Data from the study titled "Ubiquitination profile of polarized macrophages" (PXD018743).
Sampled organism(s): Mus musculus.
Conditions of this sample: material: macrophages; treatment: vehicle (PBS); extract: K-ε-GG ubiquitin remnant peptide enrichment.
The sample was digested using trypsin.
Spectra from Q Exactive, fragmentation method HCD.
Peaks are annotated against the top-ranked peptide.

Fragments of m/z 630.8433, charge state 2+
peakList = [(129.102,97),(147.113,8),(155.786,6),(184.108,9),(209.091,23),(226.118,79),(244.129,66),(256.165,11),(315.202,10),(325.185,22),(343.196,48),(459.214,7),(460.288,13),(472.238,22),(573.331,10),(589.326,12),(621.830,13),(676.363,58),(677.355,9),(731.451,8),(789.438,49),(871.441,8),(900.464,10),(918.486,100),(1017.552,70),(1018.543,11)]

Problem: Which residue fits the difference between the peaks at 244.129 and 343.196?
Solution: They sit 99.067 apart, and that matches valine (V) (residue mass 99.068).

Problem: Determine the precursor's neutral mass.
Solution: Neutral mass: 1259.672 Da; formula: (m/z − 1.00728) × 2.

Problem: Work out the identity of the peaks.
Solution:
147.11  y1 +K
460.29  y3 +K(+114.04)A
589.33  y4 +E
676.36  y5 +S
789.44  y6 +I
918.49  y7 +E
1017.55  y8 +V
573.33  y9++ +K
244.13  b2 +DK
343.20  b3 +V
472.24  b4 +E
129.10  y1-H2O
900.46  y7-H2O
226.12  b2-H2O
325.19  b3-H2O
315.20  a3
621.83  precursor-H2O++

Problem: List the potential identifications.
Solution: DKVEISEK(+114.04)AK
Posterior probability: 0.98
Alternatives: none close

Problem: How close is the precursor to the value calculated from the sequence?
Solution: -0.1 ppm, based on a calculated m/z of 630.8433.

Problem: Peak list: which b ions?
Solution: b2, b3 and b4.